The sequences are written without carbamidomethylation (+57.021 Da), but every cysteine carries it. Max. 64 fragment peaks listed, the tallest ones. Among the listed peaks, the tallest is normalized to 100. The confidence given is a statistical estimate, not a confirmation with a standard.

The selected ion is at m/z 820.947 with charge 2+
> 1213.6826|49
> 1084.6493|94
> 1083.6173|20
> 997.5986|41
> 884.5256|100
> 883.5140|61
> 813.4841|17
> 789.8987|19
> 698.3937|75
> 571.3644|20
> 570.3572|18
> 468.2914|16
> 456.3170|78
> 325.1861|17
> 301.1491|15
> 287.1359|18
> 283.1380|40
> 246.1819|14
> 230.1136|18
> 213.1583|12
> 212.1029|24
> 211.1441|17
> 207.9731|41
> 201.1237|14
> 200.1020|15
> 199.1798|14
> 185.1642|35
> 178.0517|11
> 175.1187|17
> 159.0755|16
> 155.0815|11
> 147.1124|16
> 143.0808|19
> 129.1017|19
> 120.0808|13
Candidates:
- AASAQESIAEINPLVK (0.99)
Molecular formula: C71H121N19O25
Bonds covered: 8 of 15
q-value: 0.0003
Peak annotations: 129.1017 [y1-H2O] | 143.0808 [b2] | 147.1124 [y1] | 212.1029 [b3-H2O] | 230.1136 [b3] | 246.1819 [y2] | 283.1380 [b4-H2O] | 287.1359 [SAQ internal] | 301.1491 [b4] | 325.1861 [INP internal] | 456.3170 [y4] | 570.3572 [y5] | 883.5140 [y8]

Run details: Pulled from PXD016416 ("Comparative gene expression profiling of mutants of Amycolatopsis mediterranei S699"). Organism(s): Amycolatopsis mediterranei S699. Sample conditions: material: cells. Proteins were digested with trypsin. The mass spectrometer used for acquisition was Q Exactive.